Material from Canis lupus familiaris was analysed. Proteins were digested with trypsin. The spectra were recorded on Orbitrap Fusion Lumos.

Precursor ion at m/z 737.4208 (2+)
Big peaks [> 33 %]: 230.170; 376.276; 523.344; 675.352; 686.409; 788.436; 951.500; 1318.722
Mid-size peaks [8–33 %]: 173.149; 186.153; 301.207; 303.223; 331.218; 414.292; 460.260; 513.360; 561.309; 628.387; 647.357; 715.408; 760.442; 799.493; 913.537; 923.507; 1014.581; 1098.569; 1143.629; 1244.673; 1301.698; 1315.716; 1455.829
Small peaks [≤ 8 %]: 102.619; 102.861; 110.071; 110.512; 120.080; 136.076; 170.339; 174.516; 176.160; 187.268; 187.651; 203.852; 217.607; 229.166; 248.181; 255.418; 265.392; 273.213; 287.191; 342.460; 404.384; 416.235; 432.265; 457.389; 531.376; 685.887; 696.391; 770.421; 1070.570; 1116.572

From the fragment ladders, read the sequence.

For the precursor at m/z 737.4208 in charge state 2+, the neutral mass is 1472.827 Da.

y ions: C-terminus first, starting mass water plus a proton (19.018):
y1 376.276: +357.258 = K(+229.16)
y2 523.344: +147.068 = F
y3 686.409: +163.065 = Y
y4 799.493: +113.084 = L/I
y5 913.537: +114.044 = N
y6 1014.581: +101.044 = T
y7 1143.629: +129.048 = E
MH+ minus the last y ion: 330.21 = T with the terminal +229.16

Here is the b series, read from the N-terminus and starting from a proton (1.007):
b1 331.218: +330.211 = T with the terminal +229.16
b2 460.260: +129.042 = E
b3 561.309: +101.049 = T
b4 675.352: +114.043 = N
b5 788.436: +113.084 = L/I
b6 951.500: +163.064 = Y
b7 1098.569: +147.069 = F
From the final b ion to the full peptide (MH+, water subtracted): 357.25 = K(+229.16)

The peptide in the match is [+229.1629]-TETNIYFK[+229.1629], at 1472.828 Da by calculation. Caveat: nothing in these steps tells L from I.

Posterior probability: 99%
Peaks accounted for: 230.170 whole tag, 376.276 y1, 675.352 b4, 686.409 y3, 788.436 b5, 951.500 b6, 523.344 y2, 460.260 b2, 760.442 a5, 331.218 b1, 1014.581 y6, 799.493 y4, 913.537 y5, 561.309 b3, 647.357 a4, 303.223 a1, 1143.629 y7, 1098.569 b7, 923.507 a6, 432.265 a2, 136.076 immonium Y, 1070.570 a7, 770.421 b5-H2O, 120.080 immonium F